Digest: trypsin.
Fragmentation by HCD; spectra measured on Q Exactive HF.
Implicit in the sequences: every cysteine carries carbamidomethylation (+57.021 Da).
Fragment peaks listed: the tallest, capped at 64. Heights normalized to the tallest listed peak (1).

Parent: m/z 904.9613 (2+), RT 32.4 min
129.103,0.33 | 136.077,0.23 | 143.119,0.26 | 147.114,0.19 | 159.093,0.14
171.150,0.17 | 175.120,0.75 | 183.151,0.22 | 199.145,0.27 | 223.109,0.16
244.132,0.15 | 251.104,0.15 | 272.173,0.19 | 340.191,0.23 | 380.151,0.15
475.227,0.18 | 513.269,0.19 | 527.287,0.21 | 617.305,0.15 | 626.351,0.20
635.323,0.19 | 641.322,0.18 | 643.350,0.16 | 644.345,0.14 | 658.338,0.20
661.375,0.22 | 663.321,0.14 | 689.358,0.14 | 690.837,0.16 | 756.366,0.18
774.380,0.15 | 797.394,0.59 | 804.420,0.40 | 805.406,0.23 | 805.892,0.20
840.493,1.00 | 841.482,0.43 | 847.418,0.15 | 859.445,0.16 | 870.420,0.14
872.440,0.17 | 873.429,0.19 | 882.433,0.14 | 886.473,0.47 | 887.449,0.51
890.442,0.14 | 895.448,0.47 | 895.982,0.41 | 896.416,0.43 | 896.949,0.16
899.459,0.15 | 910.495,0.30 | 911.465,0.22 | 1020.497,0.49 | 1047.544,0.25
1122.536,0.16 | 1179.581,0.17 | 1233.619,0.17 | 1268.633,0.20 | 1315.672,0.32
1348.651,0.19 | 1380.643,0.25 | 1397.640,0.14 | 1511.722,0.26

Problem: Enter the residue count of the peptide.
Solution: 16 residues long.

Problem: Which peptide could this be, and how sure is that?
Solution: VVVYDGEHLGSFYAPR (confidence 99%)

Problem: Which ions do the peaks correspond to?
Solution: imm. Y at 136.077, a2 at 171.150, y1 at 175.120, b2 at 199.145, y2 at 272.173, y11^2+ at 617.305, y13^2+ at 756.366, y7 at 797.394, y14^2+ at 805.892, y8 at 910.495, y9 at 1047.544, y11 at 1233.619, y12 at 1348.651, y13 at 1511.722